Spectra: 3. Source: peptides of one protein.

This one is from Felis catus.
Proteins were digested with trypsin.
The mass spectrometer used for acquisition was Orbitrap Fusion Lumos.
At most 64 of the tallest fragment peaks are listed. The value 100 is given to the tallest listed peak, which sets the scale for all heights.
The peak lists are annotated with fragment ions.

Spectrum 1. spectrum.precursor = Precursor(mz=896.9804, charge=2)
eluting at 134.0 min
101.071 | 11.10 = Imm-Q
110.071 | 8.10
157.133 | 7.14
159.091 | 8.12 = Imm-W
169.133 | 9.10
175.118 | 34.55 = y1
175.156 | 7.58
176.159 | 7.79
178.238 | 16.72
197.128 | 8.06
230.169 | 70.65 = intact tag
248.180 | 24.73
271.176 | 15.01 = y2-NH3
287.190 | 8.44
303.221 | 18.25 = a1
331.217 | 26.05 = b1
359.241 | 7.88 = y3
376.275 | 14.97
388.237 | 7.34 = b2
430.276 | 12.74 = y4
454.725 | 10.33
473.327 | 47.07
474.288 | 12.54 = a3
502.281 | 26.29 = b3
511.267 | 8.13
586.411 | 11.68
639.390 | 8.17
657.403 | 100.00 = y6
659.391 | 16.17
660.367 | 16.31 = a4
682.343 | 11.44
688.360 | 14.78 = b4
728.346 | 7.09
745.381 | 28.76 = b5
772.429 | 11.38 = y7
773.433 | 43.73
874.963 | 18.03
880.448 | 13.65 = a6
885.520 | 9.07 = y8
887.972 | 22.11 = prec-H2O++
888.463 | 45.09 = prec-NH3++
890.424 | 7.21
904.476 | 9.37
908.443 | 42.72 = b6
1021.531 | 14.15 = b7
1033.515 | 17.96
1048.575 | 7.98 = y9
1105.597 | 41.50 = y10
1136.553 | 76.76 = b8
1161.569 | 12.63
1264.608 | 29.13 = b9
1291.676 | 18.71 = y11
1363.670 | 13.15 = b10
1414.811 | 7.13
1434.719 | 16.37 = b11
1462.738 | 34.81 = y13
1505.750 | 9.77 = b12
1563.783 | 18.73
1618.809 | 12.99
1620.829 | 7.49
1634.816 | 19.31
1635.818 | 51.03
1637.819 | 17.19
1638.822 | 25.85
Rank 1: [+229.1629]-TGNWGYLDQVAALR
Estimated confidence: 99%

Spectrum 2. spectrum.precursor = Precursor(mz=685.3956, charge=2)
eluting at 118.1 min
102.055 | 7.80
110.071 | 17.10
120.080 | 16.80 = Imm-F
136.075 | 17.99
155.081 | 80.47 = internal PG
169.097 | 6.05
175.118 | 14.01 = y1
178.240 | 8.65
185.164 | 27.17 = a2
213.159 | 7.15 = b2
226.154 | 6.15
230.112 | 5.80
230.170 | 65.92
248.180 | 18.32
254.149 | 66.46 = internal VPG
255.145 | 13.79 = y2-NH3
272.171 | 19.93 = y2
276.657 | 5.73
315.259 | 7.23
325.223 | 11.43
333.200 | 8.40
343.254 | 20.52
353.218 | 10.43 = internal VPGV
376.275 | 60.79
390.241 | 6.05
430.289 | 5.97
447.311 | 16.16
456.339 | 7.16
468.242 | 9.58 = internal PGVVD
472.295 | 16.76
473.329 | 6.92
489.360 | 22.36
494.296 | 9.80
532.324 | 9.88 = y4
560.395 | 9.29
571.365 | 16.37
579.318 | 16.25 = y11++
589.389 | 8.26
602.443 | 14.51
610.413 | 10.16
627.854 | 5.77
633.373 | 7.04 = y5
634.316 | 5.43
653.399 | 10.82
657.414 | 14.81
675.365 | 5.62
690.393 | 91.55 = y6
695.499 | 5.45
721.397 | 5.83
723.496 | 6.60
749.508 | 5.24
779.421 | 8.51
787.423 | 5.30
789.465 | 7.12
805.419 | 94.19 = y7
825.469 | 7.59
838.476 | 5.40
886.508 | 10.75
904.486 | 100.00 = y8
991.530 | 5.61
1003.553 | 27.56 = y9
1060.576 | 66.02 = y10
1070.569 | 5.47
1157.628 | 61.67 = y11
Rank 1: IVPGVVDGTFLPR
Estimated confidence: 99%

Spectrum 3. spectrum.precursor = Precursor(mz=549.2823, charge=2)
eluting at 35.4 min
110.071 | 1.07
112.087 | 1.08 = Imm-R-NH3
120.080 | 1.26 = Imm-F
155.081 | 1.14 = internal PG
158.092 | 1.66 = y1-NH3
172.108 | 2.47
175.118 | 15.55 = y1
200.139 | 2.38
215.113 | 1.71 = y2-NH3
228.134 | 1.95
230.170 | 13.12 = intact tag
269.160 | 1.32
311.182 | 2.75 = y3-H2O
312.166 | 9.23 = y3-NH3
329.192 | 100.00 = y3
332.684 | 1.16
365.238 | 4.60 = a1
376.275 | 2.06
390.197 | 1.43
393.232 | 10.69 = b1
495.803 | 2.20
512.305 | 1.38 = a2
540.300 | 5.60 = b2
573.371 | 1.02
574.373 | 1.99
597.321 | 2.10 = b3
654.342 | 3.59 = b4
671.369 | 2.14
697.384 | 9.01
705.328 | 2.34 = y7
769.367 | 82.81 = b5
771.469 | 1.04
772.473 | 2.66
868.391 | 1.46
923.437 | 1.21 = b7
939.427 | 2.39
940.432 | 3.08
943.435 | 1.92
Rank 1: [+229.1629]-YFGGDPGR
Estimated confidence: 99%

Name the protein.
Carboxylic ester hydrolase (CES2, A0ABI7W7D5).

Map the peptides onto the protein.
TGNWGYLDQVAALR (212-225), YFGGDPGR (233-240), IVPGVVDGTFLPR (328-340).

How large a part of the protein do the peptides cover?
Of 611 residues, they cover 35 (6%).